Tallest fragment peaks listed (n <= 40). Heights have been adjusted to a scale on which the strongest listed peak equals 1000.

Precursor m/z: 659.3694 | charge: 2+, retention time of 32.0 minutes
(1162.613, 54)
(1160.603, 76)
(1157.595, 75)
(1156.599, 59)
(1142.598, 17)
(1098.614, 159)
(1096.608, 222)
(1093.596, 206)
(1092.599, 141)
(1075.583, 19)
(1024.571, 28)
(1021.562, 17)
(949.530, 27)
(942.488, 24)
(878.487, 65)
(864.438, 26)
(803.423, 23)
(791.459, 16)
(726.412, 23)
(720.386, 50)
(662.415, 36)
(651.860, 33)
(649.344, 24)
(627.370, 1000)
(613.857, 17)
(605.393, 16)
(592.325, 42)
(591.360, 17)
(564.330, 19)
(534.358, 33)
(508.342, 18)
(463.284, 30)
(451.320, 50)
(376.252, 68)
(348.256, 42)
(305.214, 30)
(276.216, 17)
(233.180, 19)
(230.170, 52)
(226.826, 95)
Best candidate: [TMTpro]-ASEGAM[Oxidation]K[TMTpro]
Certainty: 90%
Could also be: none
PTMs: a TMTpro tag on the N-terminus, oxidation on M6 and a TMTpro tag on K7
Elemental formula: C43[13C]14H98N10[15N]4O18S
Explained intensity: 53%
Backbone bonds with an ion: 6 of 6
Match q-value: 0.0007
Protein: Glyceraldehyde-3-phosphate dehydrogenase (gapdh, Q6MP20)
Residues: 264-270
Precursor neutral mass: 1316.724 Da
Order taken from the database: none
Ions assigned:
* 305.21 = intact tag
* 348.26 = a1
* 376.25 = b1
* 451.32 = y1
* 463.28 = b2
* 534.36 = y2-CH4SO
* 564.33 = a3
* 592.33 = b3
* 605.39 = y3-CH4SO
* 627.37 = prec-CH4SO++
* 649.34 = b4
* 662.42 = y4-CH4SO
* 720.39 = b5
* 726.41 = y4
* 791.46 = y5-CH4SO
* 803.42 = b6-CH4SO
* 878.49 = y6-CH4SO
* 942.49 = y6

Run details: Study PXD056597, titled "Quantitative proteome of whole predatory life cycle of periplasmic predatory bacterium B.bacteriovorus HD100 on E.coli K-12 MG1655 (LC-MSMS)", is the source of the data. Sample: Bdellovibrio bacteriovorus HD100. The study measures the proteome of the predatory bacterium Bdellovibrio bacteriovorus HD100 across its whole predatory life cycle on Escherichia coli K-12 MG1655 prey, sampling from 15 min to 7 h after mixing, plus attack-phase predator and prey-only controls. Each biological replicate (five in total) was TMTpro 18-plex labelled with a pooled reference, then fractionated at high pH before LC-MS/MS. Experimental condition: strain: HD100 and K-12 MG1655; material: cell pellet; genotype: wild type; medium: Ca/HEPES buffer. Proteins were cut into peptides with trypsin. The instrument was Orbitrap Fusion Lumos.